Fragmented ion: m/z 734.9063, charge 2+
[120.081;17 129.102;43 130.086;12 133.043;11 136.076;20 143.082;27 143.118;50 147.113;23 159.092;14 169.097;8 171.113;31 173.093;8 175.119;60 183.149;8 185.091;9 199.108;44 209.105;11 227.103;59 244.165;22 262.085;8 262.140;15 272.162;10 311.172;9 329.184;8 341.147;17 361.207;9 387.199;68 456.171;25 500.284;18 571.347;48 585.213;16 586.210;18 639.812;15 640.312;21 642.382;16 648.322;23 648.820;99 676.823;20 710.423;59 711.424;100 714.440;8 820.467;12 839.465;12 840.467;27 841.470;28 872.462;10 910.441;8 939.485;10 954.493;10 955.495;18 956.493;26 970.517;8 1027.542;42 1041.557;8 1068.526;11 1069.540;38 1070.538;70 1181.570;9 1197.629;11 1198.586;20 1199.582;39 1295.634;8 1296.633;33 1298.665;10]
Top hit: VATGLGQEAAPLVDK - firm
Elemental formula: C64H109N17O22; Monoisotopic mass: 1467.7933 Da; Share of listed intensity explained: 22%; Bonds covered: 10 of 14; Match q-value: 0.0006; From protein: Apolipoprotein A-II (apoa2, A0A8C4DAE6); Protein's organism: Dicentrarchus labrax; Observed mass: 1467.798 Da
Labelled peaks:
- 129.102: y1-H2O
- 130.086: y1-NH3
- 143.118: a2
- 147.113: y1
- 171.113: b2
- 244.165: a3
- 262.140: y2
- 272.162: b3
- 311.172: b4-H2O
- 329.184: b4
- 361.207: y3
- 571.347: y5
- 642.382: y6
- 970.517: y9
- 1027.542: y10

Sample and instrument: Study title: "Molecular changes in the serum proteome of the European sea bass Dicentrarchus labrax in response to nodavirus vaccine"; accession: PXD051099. The analysed material came from Dicentrarchus labrax. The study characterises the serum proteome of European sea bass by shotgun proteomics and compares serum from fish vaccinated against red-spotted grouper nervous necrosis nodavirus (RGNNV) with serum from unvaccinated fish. Experimental condition: material: blood serum. Enzyme: trypsin. For these measurements the instrument was Orbitrap Exploris 480.